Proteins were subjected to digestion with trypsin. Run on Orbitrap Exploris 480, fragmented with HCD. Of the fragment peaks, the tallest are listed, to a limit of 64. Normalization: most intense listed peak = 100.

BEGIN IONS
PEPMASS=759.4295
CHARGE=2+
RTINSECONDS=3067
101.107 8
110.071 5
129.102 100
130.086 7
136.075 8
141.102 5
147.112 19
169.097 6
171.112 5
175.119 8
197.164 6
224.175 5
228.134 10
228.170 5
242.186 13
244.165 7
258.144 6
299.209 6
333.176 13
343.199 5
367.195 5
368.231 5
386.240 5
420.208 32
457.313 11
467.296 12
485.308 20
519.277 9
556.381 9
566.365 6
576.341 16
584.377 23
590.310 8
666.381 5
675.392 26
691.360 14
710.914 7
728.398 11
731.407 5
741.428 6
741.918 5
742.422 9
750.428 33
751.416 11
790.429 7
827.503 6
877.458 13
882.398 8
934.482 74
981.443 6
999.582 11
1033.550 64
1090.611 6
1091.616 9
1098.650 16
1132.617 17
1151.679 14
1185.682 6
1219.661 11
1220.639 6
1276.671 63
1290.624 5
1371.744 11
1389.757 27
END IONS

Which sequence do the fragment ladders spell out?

Precursor neutral mass is 1516.844 Da (m/z 759.4295, charge state 2+).

y series, read from the C-terminus, starting from water plus a proton (19.018):
y1 147.112: +128.094 = K
y ion 333.176: +186.064 = a mass that would fit W, or A + D, or E + G
y ion 420.208: +87.032 = S
y ion 519.277: +99.069 = V
y ion 590.310: +71.033 = A
y ion 691.360: +101.050 = T
y ion 790.429: +99.069 = V
y ion 877.458: +87.029 = S
y ion 934.482: +57.024 = G
y ion 1033.550: +99.068 = V
y ion 1132.617: +99.067 = V
y ion 1219.661: +87.044 = S
y ion 1276.671: +57.010 = G
y ion 1389.757: +113.086 = L/I
Spacing between the final y ion and MH+: 128.09 = K

Reading the b ions from the N-terminus, with a proton (1.007) as the start:
b2 242.186: +241.179 = a mass that would fit K + L/I
b3 299.209: +57.023 = G
b4 386.240: +87.031 = S
b5 485.308: +99.068 = V
b6 584.377: +99.069 = V
b ion 827.503: +243.126 = a mass that would fit D + K, or R + S
b ion 999.582: +172.079 = a mass that would fit A + T
b ion 1098.650: +99.068 = V
b ion 1185.682: +87.032 = S
b ion 1371.744: +186.062 = a mass that would fit W, or A + D, or E + G
Final b -> MH+ less water: 128.10 = K

These singly charged ions give only part of the sequence: KLGSVVGSVTAVS<186.062>K. Read L as L or I.

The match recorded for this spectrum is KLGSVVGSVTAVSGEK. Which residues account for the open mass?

- GE: calculated 186.064, observed 186.062
Whole peptide: calculated 1516.846 Da, measured 1516.844.

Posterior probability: 0.99
Fragment assignments:
147.11  y1
333.18  y3
420.21  y4
519.28  y5
590.31  y6
691.36  y7
790.43  y8
877.46  y9
934.48  y10
1033.55  y11
1132.62  y12
1219.66  y13
1276.67  y14
1389.76  y15
242.19  b2
299.21  b3
386.24  b4
485.31  b5
584.38  b6
827.50  b9
999.58  b11
1098.65  b12
1185.68  b13
1371.74  b15
129.10  y1-H2O
130.09  y1-NH3
258.14  y2-H2O
224.18  b2-H2O
368.23  b4-H2O
467.30  b5-H2O
566.37  b6-H2O
101.11  a1
457.31  a5
556.38  a6
750.43  precursor-H2O++
171.11  int(LG)
343.20  int(GSVV)